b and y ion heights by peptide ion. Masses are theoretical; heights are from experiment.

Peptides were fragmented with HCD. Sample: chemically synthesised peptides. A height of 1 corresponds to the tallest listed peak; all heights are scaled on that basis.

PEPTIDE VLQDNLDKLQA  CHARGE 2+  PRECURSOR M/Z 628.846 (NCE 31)
213.160,1.000 b2
218.114,0.450 y2
331.198,0.150 y3
341.218,0.260 b3
456.245,0.170 b4
459.293,0.430 y4
522.770,0.200 y9 2+
570.288,0.100 b5
574.320,0.630 y5
579.312,0.080 y10 2+
584.322,0.190 b10 2+
683.372,0.220 b6
687.404,0.330 y6
798.399,0.250 b7
801.446,0.530 y7
916.473,1.000 y8
926.494,0.370 b8
1039.578,0.660 b9
1044.532,0.780 y9
1157.616,0.100 y10
1167.637,0.060 b10

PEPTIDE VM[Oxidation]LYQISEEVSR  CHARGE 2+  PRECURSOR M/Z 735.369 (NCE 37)
175.119,0.160 y1
247.111,1.000 b2
262.151,0.100 y2
360.195,0.430 b3
361.219,0.150 y3
490.262,0.200 y4
523.258,0.030 b4
619.305,0.100 y5
651.317,0.020 b5
706.337,0.650 y6
819.421,0.520 y7
947.479,0.540 y8
1110.543,0.650 y9
1223.627,0.670 y10

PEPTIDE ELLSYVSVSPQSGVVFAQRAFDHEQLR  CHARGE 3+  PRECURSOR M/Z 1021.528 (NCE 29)
175.119,0.152 y1
243.134,0.457 b2
356.218,0.174 b3
416.262,0.065 y3
443.250,0.087 b4
606.313,0.065 b5
682.363,1.000 y5
705.382,0.065 b6
759.384,0.043 y12 2+
792.414,0.043 b7
808.918,0.043 y13 2+
886.963,0.022 y15 2+
930.479,0.043 y16 2+
978.514,0.022 b9
994.508,0.043 y17 2+
1015.496,0.043 y8
1043.035,0.565 y18 2+
1086.551,0.891 y19 2+
1136.085,0.261 y20 2+
1171.597,0.217 y9
1179.601,0.870 y21 2+
1229.135,0.391 y22 2+
1310.667,0.109 y23 2+
1354.183,0.130 y24 2+
1410.725,0.043 y25 2+

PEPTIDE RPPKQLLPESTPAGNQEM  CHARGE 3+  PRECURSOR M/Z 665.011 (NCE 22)
150.058,0.400 y1
279.101,0.200 y2
360.729,0.050 b6 2+
407.159,0.075 y3
417.271,0.350 b7 2+
530.319,0.100 b9 2+
573.835,0.050 b10 2+
624.359,0.525 b11 2+
672.885,0.025 b12 2+
708.404,0.625 b13 2+
720.452,0.025 b6
736.915,0.475 b14 2+
746.314,0.125 y7
793.936,0.550 b15 2+
833.536,0.075 b7
857.965,1.000 b16 2+
922.487,0.575 b17 2+
1160.489,0.025 y11

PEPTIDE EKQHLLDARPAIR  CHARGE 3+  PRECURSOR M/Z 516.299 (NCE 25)
342.219,1.000 y6 2+
386.203,0.043 b3
456.275,0.022 y8 2+
512.817,0.087 y9 2+
581.346,0.196 y10 2+
645.375,0.239 y11 2+
864.457,0.174 b7

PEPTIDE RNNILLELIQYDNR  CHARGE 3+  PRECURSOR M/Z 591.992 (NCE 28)
175.119,0.050 y1
249.643,0.020 b4 2+
289.162,0.240 y2
306.185,0.040 b5 2+
348.159,0.050 y5 2+
362.727,0.080 b6 2+
385.194,0.030 b3
404.189,0.120 y3
404.701,0.050 y6 2+
427.248,0.230 b7 2+
483.790,0.120 b8 2+
498.278,0.120 b4
540.332,0.030 b9 2+
567.252,0.550 y4
611.362,0.240 b5
695.311,1.000 y5
724.446,0.180 b6
743.407,0.020 b12 2+
808.395,0.420 y6
853.489,0.710 b7
921.479,0.160 y7
966.573,0.590 b8
1050.521,0.120 y8
1079.657,0.100 b9
1163.605,0.040 y9
1207.716,0.030 b10